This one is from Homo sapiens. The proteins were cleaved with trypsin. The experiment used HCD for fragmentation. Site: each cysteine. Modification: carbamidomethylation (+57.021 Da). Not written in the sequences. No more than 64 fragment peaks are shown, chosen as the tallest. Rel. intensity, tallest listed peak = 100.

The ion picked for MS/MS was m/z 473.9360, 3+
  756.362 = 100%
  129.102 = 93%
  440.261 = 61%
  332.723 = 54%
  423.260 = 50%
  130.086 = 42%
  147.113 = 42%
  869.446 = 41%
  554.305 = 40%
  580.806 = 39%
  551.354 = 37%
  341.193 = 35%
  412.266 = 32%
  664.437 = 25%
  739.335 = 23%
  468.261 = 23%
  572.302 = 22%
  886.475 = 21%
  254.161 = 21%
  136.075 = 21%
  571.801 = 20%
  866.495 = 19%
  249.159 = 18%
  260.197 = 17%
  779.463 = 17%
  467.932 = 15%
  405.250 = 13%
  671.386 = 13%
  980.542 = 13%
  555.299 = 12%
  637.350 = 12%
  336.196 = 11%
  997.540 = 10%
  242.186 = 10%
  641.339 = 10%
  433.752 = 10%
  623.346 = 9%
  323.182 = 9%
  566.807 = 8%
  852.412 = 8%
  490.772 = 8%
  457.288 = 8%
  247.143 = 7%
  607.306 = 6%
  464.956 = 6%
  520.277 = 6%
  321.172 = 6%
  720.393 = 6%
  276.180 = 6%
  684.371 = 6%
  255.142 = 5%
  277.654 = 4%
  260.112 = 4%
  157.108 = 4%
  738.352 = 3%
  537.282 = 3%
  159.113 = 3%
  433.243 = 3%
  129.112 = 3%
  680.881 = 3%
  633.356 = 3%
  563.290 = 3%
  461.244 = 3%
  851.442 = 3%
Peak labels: 147.113 -> y1 +K, 260.197 -> y2 +I, 423.260 -> y3 +Y, 551.354 -> y4 +K, 276.180 -> y4(2+), 664.437 -> y5 +L, 332.723 -> y5(2+), 779.463 -> y6 +D, 866.495 -> y7 +S, 433.752 -> y7(2+), 980.542 -> y8 +N, 490.772 -> y8(2+), 254.161 -> b2 +RP, 341.193 -> b3 +S, 440.261 -> b4 +V, 554.305 -> b5 +N, 277.654 -> b5(2+), 641.339 -> b6 +S, 321.172 -> b6(2+), 756.362 -> b7 +D, 869.446 -> b8 +L, 997.540 -> b9 +K, 580.806 -> b10(2+) +Y, 637.350 -> b11(2+) +I, 129.102 -> y1-H2O, 130.086 -> y1-NH3, 242.186 -> y2-H2O, 405.250 -> y3-H2O, 623.346 -> y11-H2O(2+), 323.182 -> b3-H2O, 537.282 -> b5-NH3, 738.352 -> b7-H2O, 739.335 -> b7-NH3, 851.442 -> b8-H2O, 852.412 -> b8-NH3, 571.801 -> b10-H2O(2+), 129.112 -> a1, 412.266 -> a4, 467.932 -> p-H2O(3+), 468.261 -> p-NH3(3+), 520.277 -> int. DLKY, 136.075 -> immonium Y, 572.302 -> b10-H2O(2+) isotope
Potential peptides:
1. RPSVNSDLKYIK	confident, 99%
Elemental formula: C63H106N18O19; Mass error: -1.4 ppm; Protein: GTP-binding protein Rhes (RASD2, Q96D21); Observed mass: 1418.786 Da